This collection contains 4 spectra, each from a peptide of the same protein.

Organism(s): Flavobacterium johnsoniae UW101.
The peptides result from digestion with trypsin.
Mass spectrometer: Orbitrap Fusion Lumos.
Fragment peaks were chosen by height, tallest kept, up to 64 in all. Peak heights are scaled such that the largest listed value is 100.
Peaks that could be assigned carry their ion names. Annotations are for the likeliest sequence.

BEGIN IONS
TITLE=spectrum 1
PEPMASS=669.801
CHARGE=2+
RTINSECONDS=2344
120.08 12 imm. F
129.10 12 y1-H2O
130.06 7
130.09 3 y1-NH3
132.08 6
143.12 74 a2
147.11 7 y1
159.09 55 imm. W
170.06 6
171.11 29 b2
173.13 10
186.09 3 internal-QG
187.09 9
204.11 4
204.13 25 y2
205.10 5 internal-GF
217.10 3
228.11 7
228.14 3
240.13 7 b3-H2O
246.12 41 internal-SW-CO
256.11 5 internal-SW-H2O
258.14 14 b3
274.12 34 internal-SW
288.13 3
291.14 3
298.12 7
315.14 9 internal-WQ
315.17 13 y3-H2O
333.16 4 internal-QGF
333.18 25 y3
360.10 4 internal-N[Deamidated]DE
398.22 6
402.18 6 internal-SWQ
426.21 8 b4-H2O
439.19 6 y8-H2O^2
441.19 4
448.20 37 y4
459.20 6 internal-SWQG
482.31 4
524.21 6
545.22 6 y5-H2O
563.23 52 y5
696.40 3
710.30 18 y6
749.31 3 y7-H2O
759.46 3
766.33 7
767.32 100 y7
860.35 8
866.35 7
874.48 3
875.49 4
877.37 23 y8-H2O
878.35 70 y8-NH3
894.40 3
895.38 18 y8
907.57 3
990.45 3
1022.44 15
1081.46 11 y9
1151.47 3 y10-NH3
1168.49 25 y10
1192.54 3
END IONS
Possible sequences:
1) GISWQGFN[Deamidated]DEGK (0.99)

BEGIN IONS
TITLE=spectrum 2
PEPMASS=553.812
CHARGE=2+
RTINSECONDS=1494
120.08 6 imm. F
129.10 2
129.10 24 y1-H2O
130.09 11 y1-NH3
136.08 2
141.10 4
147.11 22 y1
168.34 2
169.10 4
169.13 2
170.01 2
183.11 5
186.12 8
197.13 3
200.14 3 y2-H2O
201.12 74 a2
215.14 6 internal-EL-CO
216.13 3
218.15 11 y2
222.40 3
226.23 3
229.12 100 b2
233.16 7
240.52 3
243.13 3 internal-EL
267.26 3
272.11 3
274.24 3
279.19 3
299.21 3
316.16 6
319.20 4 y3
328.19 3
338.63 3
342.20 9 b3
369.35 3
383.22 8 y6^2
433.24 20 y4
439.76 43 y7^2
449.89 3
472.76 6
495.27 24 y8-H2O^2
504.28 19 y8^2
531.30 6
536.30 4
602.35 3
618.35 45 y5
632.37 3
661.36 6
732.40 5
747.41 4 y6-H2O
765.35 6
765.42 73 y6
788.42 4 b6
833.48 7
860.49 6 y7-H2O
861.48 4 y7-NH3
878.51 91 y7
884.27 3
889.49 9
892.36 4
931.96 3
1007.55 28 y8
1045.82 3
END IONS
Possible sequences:
1) VELFK[Carbamidomethyl]NTAK (0.90)

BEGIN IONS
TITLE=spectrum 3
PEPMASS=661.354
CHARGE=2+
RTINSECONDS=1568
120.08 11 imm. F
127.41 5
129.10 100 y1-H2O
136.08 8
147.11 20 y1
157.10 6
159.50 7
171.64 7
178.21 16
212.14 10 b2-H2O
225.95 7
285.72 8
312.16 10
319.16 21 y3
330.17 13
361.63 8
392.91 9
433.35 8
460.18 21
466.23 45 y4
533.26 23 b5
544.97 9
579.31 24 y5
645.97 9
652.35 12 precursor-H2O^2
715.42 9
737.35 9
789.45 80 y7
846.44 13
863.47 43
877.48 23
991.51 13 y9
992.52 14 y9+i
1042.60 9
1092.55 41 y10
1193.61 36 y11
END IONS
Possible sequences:
1) KTTSDPIIFGDK (0.99)

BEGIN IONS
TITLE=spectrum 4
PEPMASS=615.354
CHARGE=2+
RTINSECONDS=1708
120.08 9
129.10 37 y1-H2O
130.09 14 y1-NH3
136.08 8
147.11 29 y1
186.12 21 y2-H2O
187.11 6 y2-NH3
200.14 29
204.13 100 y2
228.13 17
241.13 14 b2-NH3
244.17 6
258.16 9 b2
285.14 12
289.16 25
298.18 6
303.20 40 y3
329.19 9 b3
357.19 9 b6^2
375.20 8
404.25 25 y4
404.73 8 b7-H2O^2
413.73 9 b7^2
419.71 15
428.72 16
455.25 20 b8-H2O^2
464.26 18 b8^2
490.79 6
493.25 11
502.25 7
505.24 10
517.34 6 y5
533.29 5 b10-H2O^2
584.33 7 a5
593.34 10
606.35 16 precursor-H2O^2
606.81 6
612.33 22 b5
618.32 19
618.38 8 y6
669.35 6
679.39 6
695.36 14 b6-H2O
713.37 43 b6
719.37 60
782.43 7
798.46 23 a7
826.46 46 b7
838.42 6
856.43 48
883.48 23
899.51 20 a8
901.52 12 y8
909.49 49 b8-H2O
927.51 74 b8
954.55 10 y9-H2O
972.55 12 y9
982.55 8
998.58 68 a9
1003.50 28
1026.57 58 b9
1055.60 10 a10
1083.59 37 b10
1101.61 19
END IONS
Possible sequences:
1) TRAPWTLTVGK (0.99)

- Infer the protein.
  Hypothetical lipoprotein (Fjoh_0405, A5FMX3).

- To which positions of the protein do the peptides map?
  VELFKNTAK (67-75), KTTSDPIIFGDK (75-86), TRAPWTLTVGK (141-151), GISWQGFNDEGK (152-163).

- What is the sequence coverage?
  Coverage: 43 of 272 residues, 16%.